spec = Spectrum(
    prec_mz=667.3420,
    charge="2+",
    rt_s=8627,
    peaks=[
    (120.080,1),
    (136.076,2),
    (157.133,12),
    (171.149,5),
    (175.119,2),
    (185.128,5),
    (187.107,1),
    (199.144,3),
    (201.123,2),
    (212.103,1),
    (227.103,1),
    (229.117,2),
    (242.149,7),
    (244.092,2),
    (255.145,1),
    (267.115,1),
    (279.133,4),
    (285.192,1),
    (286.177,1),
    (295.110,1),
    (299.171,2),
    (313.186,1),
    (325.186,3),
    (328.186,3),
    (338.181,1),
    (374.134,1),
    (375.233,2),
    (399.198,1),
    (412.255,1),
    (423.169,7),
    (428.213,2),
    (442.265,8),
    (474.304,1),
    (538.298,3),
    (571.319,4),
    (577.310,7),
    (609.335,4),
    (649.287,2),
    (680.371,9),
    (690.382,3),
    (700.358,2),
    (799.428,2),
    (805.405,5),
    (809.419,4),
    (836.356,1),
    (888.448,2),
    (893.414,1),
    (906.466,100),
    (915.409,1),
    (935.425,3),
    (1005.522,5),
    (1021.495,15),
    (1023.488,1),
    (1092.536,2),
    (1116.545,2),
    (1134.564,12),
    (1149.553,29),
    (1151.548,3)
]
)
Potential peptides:
- AIGADPEAAYTVR | firm, 99%
Molecular formula: C58H92N16O20
Monoisotopic mass: 1332.6674 Da
Error: +1.5 ppm
Intensity explained: 66%
Bond coverage: 10 of 12
Observed mass: 1332.669 Da
Specificity: one end was not made by the enzyme
Stretches of unproven order: A1-I2, T11-V12
Marked peaks: 136.076 imm Y, 157.133 a2, 175.119 y1, 185.128 b2, 201.123 int(TV), 227.103 int(PE), 242.149 b3, 244.092 int(GAD), 285.192 a4, 313.186 b4, 375.233 y3, 428.213 b5, 538.298 y4, 609.335 y5, 680.371 y6, 809.419 y7, 888.448 y8-H2O, 906.466 y8, 1021.495 y9, 1092.536 y10, 1149.553 y11

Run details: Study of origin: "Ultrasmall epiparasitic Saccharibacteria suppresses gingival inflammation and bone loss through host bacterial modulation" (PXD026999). The sample analysed here came from Schaalia odontolytica. Experimental condition: material: cell wall; medium: brain heart infusion (BHI) broth; time: 24 h growth; extract: mutanolysin-released cell wall proteins. Cleaved with trypsin. MS/MS acquired on Orbitrap Fusion.